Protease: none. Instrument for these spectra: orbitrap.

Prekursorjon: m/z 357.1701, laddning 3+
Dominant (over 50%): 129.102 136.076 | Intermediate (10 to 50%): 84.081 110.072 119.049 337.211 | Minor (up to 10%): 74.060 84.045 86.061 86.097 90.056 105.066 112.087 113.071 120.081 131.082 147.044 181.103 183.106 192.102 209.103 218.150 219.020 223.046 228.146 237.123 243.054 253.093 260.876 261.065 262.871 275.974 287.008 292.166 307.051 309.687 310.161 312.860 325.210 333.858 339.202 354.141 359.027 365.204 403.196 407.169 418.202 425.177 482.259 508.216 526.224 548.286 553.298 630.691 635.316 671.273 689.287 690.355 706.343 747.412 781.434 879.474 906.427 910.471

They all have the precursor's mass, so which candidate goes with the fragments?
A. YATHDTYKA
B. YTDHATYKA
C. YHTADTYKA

Pick B, YTDHATYKA. Counting the matched b and y ions gives 6 for A, 8 for B and 5 for C.

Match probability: 0.99
Fragment annotation: 90.056 -> y1 | 218.150 -> y2 | 482.259 -> y4 | 553.298 -> y5 | 690.355 -> y6 | 403.196 -> y7 2+ | 906.427 -> y8 | 689.287 -> b6 | 671.273 -> b6-H2O | 237.123 -> a2 | 354.141 -> int TDH | 425.177 -> int TDHA | 74.060 -> imm T | 84.081 -> imm K-NH3 | 110.072 -> imm H | 136.076 -> imm Y